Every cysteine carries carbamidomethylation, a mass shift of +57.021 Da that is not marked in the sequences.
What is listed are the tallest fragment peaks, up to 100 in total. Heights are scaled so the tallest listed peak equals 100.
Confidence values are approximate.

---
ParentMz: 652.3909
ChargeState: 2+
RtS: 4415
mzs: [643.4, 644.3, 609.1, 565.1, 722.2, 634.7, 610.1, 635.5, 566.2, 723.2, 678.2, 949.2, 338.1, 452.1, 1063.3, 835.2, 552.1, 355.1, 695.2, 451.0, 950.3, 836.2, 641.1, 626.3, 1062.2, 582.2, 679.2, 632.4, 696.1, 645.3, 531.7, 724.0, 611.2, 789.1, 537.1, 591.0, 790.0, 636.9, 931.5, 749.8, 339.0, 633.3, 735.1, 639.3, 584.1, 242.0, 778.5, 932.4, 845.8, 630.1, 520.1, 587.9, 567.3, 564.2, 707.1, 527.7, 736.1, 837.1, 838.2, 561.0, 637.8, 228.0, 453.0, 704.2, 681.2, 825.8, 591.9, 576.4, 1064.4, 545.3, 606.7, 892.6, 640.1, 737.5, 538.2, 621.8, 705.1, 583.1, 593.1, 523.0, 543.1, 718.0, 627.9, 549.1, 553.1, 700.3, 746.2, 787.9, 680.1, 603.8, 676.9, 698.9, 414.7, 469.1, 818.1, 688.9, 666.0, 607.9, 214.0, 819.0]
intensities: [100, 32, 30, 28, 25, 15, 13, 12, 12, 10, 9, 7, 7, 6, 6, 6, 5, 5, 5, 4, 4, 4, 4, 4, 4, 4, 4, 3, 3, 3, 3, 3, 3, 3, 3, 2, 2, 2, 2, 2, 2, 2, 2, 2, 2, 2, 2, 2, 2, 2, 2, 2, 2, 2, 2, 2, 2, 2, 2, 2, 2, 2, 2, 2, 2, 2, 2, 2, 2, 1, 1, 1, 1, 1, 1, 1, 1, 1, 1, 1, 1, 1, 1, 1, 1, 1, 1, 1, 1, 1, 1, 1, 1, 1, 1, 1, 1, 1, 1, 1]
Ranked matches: {"QLLNILGTIYR": "high"}
Modified residues: none
Formula: C60H102N16O16
Calculated mass: 1302.7660 Da
Share of listed intensity explained: 54%
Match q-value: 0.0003
Observed mass: 1302.767 Da
Order not shown by the fragments: Q1-L2, N4-I5, T8-R11
Peak identities: y4 = 552.1; y5 = 609.1; y6 = 722.2; y9^2 = 531.7; b2 = 242.0; b3 = 355.1; b5 = 582.2; b6 = 695.2; b4-NH3 = 452.1; b5-NH3 = 565.1; b6-NH3 = 678.2; parent-H2O^2 = 643.4; b4-NH3 isotope = 453.0; y4 isotope = 553.1; b5-NH3 isotope = 566.2; b5 isotope = 583.1; y5 isotope = 610.1; b6-NH3 isotope = 679.2; y6 isotope = 723.2

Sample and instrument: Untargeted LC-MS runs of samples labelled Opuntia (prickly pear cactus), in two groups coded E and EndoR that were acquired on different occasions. Protease for the digest: trypsin. MS2 fragmentation method: CID. MS2 resolution: low (0.5 m/z tolerance).